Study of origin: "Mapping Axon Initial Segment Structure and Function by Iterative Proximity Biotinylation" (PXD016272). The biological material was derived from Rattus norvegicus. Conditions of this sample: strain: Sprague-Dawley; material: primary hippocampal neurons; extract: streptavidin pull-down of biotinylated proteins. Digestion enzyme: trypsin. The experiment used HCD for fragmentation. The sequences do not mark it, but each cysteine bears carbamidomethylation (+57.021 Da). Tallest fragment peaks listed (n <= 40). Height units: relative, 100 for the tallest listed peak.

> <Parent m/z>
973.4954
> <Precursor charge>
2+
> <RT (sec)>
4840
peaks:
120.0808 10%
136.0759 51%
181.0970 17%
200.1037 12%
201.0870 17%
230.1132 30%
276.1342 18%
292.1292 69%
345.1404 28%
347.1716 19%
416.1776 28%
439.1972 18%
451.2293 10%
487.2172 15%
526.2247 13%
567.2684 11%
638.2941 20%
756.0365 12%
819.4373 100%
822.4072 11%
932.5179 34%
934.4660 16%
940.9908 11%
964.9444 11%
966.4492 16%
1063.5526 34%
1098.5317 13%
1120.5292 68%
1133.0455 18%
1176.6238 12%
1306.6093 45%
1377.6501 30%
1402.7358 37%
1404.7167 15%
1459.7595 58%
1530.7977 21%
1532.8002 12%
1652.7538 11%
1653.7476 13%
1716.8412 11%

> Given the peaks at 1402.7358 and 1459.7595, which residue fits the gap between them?
Observed 57.0237, residue mass 57.0215, matched to glycine (G).

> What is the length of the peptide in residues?
18 amino acid residues.

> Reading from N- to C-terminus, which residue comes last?
Residue: arginine (R).

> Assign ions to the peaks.
y3 +EFR 451.2293, y7 819.4373, y8 +L 932.5179, y9 +M 1063.5526, y12 +PEL 1402.7358, y13 +G 1459.7595, y14 +A 1530.7977, b2 +TQ 230.1132, b3 +D 345.1404, b4 +A 416.1776, b5 +A 487.2172, b6-H2O 526.2247, internal AAG 200.1037, imm F 120.0808

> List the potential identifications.
  TQDAAGPELMLPASIEFR (prob. 90%)
Probably co-isolated: YQFQAWGECDLNTALK/2 at m/z 972.45, with b2 292.1292, b3 439.1972, b5 638.2941, y8 934.4660, y10 1120.5292, y11 1306.6093, y12 1377.6501